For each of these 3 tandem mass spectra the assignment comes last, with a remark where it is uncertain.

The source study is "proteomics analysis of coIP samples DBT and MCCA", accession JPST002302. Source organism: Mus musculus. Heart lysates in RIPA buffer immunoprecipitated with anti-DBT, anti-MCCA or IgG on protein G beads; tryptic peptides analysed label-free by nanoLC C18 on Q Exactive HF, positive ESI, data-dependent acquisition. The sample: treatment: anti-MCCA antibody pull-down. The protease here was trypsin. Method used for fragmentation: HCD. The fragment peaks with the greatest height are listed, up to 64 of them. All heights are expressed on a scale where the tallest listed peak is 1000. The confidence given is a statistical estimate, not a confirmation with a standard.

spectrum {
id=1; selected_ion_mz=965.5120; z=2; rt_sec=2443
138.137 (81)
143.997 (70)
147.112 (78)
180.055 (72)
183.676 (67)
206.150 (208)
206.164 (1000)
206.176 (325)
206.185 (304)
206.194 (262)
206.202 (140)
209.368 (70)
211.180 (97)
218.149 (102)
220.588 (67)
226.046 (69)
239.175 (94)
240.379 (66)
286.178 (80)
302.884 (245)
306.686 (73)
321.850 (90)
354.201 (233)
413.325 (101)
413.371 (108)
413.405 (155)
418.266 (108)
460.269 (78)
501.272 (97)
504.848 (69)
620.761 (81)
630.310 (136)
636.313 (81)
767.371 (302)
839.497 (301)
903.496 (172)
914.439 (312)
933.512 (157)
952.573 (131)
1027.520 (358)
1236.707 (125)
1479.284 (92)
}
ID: (+26.02)-VLDFEHFLPM(+15.99)LQTVAK 85%
Precursor error: +1.3 ppm
Protein match: Myosin light polypeptide 6 (Myl6, Q60605)
Stretches of unproven order: V1-L2, P9-M10, L11-Q12, T13-V14
Assigned peaks: y1+ 147.112, a2+ 211.180, y2+ 218.149, b2+ 239.175, b3+ 354.201, y4+ 418.266, b4+ 501.272, b5+ 630.310, b10++ 636.313, b6+ 767.371, y8-CH4SO+ 839.497, y8+ 903.496, b7+ 914.439, parent-CH4SO++ 933.512, b8+ 1027.520, y11-CH4SO+ 1236.707

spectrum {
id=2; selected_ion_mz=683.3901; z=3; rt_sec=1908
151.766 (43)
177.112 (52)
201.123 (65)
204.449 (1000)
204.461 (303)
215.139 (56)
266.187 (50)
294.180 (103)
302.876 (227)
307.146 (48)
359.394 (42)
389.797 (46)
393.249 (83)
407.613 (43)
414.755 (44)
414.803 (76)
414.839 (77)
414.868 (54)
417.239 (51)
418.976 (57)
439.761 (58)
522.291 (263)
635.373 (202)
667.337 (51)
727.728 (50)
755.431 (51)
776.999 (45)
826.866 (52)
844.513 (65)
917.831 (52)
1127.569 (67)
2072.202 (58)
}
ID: (+26.02)-PGIVELPTLEELKVEEVK 35%
Assigned peaks: a3+ 266.187, b3+ 294.180, b4+ 393.249, b5+ 522.291, b6+ 635.373, y7+ 844.513

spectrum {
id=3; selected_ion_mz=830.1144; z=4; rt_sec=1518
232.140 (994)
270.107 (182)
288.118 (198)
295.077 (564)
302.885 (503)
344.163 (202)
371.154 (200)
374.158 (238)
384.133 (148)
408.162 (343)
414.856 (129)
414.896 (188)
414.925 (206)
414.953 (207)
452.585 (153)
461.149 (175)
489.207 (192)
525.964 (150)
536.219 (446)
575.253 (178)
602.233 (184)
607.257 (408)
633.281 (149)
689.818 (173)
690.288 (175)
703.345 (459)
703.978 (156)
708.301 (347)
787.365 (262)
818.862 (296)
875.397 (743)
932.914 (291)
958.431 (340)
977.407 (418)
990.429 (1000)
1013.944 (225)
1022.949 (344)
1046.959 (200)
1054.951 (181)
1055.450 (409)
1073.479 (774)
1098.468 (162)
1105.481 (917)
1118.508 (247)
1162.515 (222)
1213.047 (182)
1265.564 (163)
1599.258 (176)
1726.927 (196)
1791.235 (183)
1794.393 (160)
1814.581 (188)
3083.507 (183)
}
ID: M(+31.99)MLQATGETITEDDIEELM(+15.99)KDGDKNNDGR 65%; or MM(+31.99)LQATGETITEDDIEELM(+15.99)KDGDKNNDGR 25%
Same sequence; the site is what is uncertain.
Protein match: Troponin C, slow skeletal and cardiac muscles (Tnnc1, P19123)
Assigned peaks (top candidate): y2+ 232.140, int(TGE-H2O) 270.107, int(TGE) 288.118, b2+ 295.077, b3+ 408.162, int(TEDD) 461.149, b4+ 536.219, y5+ 575.253, b5+ 607.257, y11++ 633.281, y12++ 689.818, b6-H2O+ 690.288, y6+ 703.345, b6+ 708.301, y14++ 818.862, y8+ 875.397, y16++ 932.914, b9-H2O+ 977.407, y9+ 990.429, y18-CH4SO++ 1022.949, y18++ 1054.951, y18++ 13C 1055.450, y19-CH4SO++ 1073.479, y19++ 1105.481, y10+ 1118.508, y11+ 1265.564